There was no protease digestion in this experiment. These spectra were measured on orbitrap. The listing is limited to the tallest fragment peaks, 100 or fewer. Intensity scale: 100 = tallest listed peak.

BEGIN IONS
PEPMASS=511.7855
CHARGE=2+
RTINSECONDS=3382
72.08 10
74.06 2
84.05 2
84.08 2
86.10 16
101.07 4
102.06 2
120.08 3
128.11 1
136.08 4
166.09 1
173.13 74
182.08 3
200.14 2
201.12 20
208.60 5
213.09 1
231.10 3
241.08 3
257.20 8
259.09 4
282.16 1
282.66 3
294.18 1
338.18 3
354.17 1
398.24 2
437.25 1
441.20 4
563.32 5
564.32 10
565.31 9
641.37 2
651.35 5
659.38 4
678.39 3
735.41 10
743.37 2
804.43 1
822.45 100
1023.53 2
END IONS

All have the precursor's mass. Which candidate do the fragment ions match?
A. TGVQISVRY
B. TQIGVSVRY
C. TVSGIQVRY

Option C. Matched b and y fragment ions: 3 for A, 3 for B and 8 for C.

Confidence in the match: 0.99
What each peak is: 182.08 -> y1 | 338.18 -> y2 | 437.25 -> y3 | 565.31 -> y4 | 678.39 -> y5 | 735.41 -> y6 | 822.45 -> y7 | 201.12 -> b2 | 804.43 -> y7-H2O | 74.06 -> a1 | 173.13 -> a2 | 398.24 -> int GIQV | 72.08 -> imm V | 84.05 -> imm Q-NH3 | 86.10 -> imm L/I | 101.07 -> imm Q | 136.08 -> imm Y